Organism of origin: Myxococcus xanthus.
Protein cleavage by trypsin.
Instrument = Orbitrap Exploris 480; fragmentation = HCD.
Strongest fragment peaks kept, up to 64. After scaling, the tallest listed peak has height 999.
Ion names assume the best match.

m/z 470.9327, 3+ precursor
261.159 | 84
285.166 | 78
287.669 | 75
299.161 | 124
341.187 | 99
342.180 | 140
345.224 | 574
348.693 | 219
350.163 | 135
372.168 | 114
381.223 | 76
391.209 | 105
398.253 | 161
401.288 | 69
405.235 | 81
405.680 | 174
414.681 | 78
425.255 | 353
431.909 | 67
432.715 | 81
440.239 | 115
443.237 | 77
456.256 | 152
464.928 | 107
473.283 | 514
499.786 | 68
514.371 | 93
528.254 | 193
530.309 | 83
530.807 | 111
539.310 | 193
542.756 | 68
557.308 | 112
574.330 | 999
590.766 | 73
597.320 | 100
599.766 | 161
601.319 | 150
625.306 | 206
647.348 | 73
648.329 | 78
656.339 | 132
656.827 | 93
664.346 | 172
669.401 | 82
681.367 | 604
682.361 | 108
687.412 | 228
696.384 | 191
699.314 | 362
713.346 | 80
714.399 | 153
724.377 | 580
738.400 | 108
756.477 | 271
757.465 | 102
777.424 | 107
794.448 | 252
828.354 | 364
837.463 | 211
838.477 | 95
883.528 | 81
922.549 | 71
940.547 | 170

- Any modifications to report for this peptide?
  No, none to report.

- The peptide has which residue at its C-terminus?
  Arginine [R].

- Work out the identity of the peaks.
  345.22  y3
473.28  y4
574.33  y5
287.67  y5^2
687.41  y6
883.53  y8
940.55  y9
539.31  y10^2
528.25  b5
625.31  b6
724.38  b7
837.46  b8
456.26  y4-17
557.31  y5-17
669.40  y6-18
922.55  y9-18
530.31  y10-18^2
647.35  y12-18^2
696.38  a7
464.93  parent-18^3
372.17  int SFH
391.21  int HGPV

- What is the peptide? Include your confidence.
  VSFHGPVLTQLGR
How sure: 0.99
Likely also present: QRIPADLFLEGSDQHR [z=4] - b2 285.17, y3 440.24, b6 681.37, y6 699.31, b7 794.45, y7 828.35